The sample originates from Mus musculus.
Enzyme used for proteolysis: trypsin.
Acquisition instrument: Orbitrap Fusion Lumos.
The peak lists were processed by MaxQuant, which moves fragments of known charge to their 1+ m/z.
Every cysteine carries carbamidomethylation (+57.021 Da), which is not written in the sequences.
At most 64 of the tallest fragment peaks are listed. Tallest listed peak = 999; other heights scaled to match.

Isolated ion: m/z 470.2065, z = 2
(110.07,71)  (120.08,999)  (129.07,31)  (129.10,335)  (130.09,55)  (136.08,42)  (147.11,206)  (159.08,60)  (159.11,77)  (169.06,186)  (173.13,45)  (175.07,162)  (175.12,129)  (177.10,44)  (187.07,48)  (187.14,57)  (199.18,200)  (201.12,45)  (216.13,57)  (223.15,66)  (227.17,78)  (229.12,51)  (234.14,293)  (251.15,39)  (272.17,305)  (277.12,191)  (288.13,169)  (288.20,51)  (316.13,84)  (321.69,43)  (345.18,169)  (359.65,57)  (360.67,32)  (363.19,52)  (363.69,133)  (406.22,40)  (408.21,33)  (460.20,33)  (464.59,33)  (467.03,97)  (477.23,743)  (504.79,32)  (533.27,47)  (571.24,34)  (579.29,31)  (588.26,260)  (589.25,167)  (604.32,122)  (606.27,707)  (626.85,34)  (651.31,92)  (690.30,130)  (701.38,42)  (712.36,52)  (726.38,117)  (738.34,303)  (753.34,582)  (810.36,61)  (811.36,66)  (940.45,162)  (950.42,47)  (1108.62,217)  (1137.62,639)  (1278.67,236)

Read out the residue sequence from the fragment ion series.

The precursor at m/z 470.2065 with charge 2+ has a neutral mass of 938.398 Da.

The y series is read from the C-terminus and starts from water plus a proton (19.018):
y1 147.11: +128.09 = K
y2 234.14: +87.03 = S
y3 363.19: +129.05 = E
y4 477.23: +114.04 = N
y5 606.27: +129.04 = E
y6 753.34: +147.07 = F
y7 810.36: +57.02 = G
MH+ exceeds the last y ion by 129.05, corresponding to E

Assigned peptide EGFENESK, theoretical mass 938.398 Da.

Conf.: confident
Peak annotations: immonium F (120.08) | y_4 (477.23) | y_5 (606.27) | y_6 (753.34) | y_1-H2O (129.10) | y_2 (234.14) | y_5-H2O (588.26) | y_1 (147.11) | internal-FE (277.12) | b_2-H2O (169.06) | y_3-H2O (345.18) | b_3-H2O (316.13) | y_7 (810.36) | a_2 (159.08) | y_2-H2O (216.13) | y_1-NH3 (130.09) | y_3 (363.19) | b_2 (187.07) | y_4-NH3 (460.20)